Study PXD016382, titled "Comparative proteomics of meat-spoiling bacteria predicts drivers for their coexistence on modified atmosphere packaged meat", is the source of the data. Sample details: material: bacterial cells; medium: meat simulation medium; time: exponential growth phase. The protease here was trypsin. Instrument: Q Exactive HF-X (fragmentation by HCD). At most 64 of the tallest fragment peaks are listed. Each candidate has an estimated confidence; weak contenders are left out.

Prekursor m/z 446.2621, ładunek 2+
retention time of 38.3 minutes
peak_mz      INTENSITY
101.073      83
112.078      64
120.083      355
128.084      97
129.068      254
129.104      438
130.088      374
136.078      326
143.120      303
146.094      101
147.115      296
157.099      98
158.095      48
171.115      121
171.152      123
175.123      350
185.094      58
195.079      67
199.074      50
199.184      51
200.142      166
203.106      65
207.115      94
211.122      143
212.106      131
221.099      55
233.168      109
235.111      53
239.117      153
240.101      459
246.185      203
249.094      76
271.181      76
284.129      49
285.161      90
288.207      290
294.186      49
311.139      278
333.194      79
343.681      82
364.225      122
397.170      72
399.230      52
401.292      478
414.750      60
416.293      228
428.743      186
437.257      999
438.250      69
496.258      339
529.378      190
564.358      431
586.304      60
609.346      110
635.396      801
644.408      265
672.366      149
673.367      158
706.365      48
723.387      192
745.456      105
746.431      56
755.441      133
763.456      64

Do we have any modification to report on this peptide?
None.

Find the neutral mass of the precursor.
890.510 Da, calculated as (m/z − 1.00728) × 2.

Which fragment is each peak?
y1 +R	175.123
y2 +L	288.207
y3 +L	401.292
y4 +Y	564.358
y5 +A	635.396
y6 +Q	763.456
y1-NH3	158.095
y2-NH3	271.181
y6-NH3	746.431
b2-H2O	239.117
b2-NH3	240.101
b3-NH3	311.139
b5-H2O	586.304
a1	101.073
p-H2O²⁺	437.257
imm(Y)	136.078

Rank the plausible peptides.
{"QQAYLLR": "confident"}
Likely also present: M[Oxidation]TDLGIVK [z=2] - y1 147.115, y2 246.185, b2 249.094, y4 416.293, y5 529.378, y6 644.408, y7 745.456